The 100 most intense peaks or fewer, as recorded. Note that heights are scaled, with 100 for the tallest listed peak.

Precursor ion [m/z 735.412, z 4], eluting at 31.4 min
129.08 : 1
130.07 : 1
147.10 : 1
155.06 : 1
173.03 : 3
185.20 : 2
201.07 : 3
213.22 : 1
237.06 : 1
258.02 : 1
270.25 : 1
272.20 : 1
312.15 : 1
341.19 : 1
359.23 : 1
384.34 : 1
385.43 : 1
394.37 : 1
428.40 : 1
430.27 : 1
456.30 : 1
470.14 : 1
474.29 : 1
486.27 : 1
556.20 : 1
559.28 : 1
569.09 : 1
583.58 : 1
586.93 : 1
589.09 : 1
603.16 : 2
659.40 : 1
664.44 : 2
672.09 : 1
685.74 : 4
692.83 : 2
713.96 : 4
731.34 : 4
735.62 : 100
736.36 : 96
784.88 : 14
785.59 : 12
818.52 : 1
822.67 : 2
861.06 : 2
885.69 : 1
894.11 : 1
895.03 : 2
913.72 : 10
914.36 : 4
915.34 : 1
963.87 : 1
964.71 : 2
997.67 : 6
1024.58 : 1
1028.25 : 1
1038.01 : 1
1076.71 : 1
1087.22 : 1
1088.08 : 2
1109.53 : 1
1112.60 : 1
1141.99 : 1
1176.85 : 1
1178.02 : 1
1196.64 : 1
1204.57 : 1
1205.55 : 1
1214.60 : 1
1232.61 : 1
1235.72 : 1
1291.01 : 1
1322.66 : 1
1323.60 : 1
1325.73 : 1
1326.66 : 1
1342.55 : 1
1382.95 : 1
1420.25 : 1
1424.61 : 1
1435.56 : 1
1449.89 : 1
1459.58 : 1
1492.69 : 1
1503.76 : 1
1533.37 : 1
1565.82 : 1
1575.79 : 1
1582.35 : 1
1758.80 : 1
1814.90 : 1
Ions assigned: y5 (659.40); y6²⁺ +K (394.37); y17²⁺ (1028.25); y17³⁺ (685.74); y20²⁺ +PTV (1176.85); y20³⁺ (784.88); y21³⁺ +I (822.67); y22³⁺ +D (861.06); y24³⁺ +GT (913.72); b2 +AE (201.07); b3 +G (258.02); b4 +T (359.23); b5 +D (474.29); b8 +IPT (785.59); b20²⁺ (1076.71); b4-H2O (341.19); b5-H2O (456.30); b12-NH3 (1205.55); a2 (173.03); a6 (559.28); precursor-H2O⁴⁺ (731.34)
Candidate: AEGTDIPTVKPLKPRPEPPKKPSNWR
Match probability: 99%
Mods: none
Formula: C133H216N38O37
Calculated mass: 2937.6189 Da
Explained intensity: 20%
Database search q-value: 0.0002
Protein: Zinc finger C2HC domain-containing protein 1A (Zc2hc1a, Q8BJH1)
Position in protein: 56-81
Observed mass: 2937.619 Da

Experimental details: The sample material stems from Mus musculus. Recorded for this sample: strain: Swiss; material: brain synaptic membrane fraction; time: postnatal day 15. The enzyme used for digestion was trypsin. MS instrument: Orbitrap Fusion | fragmentation: HCD. The fragment scans are low resolution (about ±0.5 m/z).